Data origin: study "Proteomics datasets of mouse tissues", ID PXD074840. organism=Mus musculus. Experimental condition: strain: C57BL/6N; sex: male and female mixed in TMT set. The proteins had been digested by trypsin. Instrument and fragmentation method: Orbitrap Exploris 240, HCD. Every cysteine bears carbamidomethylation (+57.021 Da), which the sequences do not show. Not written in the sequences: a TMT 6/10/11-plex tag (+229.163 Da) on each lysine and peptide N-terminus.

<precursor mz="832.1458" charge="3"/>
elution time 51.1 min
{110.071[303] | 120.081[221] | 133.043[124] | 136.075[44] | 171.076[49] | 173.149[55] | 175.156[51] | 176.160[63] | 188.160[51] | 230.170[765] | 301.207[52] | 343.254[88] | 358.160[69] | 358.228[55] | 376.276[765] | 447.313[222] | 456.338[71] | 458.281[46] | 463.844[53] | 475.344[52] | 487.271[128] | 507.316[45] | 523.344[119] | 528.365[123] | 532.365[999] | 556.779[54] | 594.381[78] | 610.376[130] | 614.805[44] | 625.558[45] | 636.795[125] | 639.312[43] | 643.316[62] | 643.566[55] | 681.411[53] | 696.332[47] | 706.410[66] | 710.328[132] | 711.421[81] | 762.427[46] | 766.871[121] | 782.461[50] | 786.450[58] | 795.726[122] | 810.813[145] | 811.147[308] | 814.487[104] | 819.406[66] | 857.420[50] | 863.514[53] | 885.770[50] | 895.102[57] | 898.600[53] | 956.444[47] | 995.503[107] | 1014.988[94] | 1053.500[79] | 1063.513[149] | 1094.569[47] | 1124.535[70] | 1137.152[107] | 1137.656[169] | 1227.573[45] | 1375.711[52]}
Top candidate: LLLKEPM(+15.99)TVSSDQMAK
How sure: 0.80
Also possible: LLLKEP(+15.99)MTVSSDQMAK (confidence 0.20)
The site of the modification is ambiguous.
Source protein: Carbonic anhydrase 3 (Ca3, P16015)
Protein's organism: Mus musculus
Marked peaks under the best match: 376.276 = y1, 447.313 = y2, 706.410 = y4, 995.503 = y7, 1094.569 = y8, 343.254 = b1, 456.338 = b2, 463.844 = b4^2, 528.365 = b5^2, 1375.711 = y11-CH4SO, 810.813 = p-CH4SO^3, 230.170 = whole tag, 811.147 = p-CH4SO^3 iso1